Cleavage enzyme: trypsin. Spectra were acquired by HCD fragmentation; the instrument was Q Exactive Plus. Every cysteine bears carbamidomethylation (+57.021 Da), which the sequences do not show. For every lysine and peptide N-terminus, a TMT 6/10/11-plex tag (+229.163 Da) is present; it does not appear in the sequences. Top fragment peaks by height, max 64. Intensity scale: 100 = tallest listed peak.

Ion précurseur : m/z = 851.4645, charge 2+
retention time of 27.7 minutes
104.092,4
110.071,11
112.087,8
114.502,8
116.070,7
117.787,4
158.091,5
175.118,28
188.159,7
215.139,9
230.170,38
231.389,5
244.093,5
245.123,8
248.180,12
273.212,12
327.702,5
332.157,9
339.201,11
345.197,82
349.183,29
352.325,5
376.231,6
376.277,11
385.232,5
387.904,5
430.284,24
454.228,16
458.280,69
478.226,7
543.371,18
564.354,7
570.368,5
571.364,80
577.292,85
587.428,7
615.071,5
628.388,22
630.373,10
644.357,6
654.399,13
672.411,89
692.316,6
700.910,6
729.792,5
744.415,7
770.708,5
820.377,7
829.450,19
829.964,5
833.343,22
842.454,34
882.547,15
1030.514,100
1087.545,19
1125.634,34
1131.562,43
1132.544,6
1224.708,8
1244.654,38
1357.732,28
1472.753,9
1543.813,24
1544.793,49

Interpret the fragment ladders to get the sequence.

The precursor, m/z 851.4645 with charge state 2+, has neutral mass 1700.914 Da.

The y series goes from the C-terminus, and its starting value is water plus a proton (19.018):
y1 175.118: +156.100 = R
y3 349.183: +174.065 = perhaps S + S
y4 478.226: +129.043 = E
y5 577.292: +99.066 = V
y6 692.316: +115.024 = D
y7 820.377: +128.061 = Q
y9 1030.514: +210.137 = tentatively L/I + P, order unknown
y10 1131.562: +101.048 = T
y11 1244.654: +113.092 = L/I
y12 1357.732: +113.078 = L/I
How far from the last y ion to MH+? 344.19 = D with the terminal +229.16

For the b series, read from the N-terminus and start from a proton (1.007):
b1 345.197: +344.190 = D with the terminal +229.16
b2 458.280: +113.083 = L/I
b3 571.364: +113.084 = L/I
b4 672.411: +101.047 = T
b6 882.547: +210.136 = tentatively L/I + P, order unknown
b8 1125.634: +243.087 = tentatively D + Q, or E + N, or G + W, order unknown
b9 1224.708: +99.074 = V

These steps get as far as DLLT{210.136}QDVE{174.065}R, leaving the gaps open. L = Leu or Ile.

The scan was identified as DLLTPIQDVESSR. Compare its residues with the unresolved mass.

210.136 Da is PI, whose residues add up to 210.137.
174.065 Da is SS, whose residues add up to 174.064.
Calculated mass 1700.915 Da; observed 1700.914 Da.

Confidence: 0.99
Identified fragments:
112.087 → immonium R-NH3
158.091 → y1-NH3
175.118 → y1
215.139 → int(LT)
230.170 → tag ion
244.093 → int(QD)
245.123 → y2-NH3
332.157 → y3-NH3
339.201 → int(PIQ)
345.197 → b1
349.183 → y3
430.284 → a2
454.228 → int(PIQD)
458.280 → b2
478.226 → y4
543.371 → a3
571.364 → b3
577.292 → y5
654.399 → b4-H2O
672.411 → b4
692.316 → y6
820.377 → y7
842.454 → precursor-H2O++
882.547 → b6
1030.514 → y9
1125.634 → b8
1131.562 → y10
1224.708 → b9
1244.654 → y11
1357.732 → y12